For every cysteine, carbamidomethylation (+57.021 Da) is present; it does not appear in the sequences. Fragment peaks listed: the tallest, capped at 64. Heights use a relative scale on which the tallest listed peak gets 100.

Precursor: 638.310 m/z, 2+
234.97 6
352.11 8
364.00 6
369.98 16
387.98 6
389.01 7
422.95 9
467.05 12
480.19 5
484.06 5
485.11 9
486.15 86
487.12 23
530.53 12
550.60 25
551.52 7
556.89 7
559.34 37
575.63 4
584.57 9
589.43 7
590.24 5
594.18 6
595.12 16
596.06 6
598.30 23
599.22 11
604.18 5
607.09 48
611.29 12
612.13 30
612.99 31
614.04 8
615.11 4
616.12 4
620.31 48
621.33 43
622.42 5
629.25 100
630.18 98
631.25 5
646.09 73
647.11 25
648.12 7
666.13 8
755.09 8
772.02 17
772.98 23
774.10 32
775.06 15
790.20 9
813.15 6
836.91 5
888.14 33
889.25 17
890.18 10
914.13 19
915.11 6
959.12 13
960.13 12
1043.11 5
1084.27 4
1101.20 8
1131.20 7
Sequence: GTGTANQCPTIR 99%
Mods: only the fixed ones; Theoretical neutral mass: 1274.6037 Da; Backbone bonds with an ion: 9 of 11; Measured neutral mass: 1274.605 Da; Residues whose order the peaks leave open: G1-T2, T10-I11
Labelled peaks:
- 389.01: y3
- 486.15: y4
- 646.09: y5
- 774.10: y6
- 888.14: y7
- 959.12: y8
- 480.19: y8 2+
- 530.53: y9 2+
- 559.34: y10 2+
- 387.98: b5
- 790.20: b8
- 1101.20: b11
- 369.98: b5-H2O
- 484.06: b6-H2O
- 485.11: b6-NH3
- 612.13: b7-H2O
- 612.99: b7-NH3
- 772.02: b8-H2O
- 772.98: b8-NH3
- 1084.27: b11-NH3
- 629.25: p-H2O 2+
- 487.12: y4 13C
- 614.04: b7-NH3 13C
- 647.11: y5 13C
- 775.06: y6 13C
- 889.25: y7 13C

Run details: Protein digestion was performed with trypsin. Note that fragmentation was by CID. Fragments were measured at unit resolution, so match them within 0.5 m/z.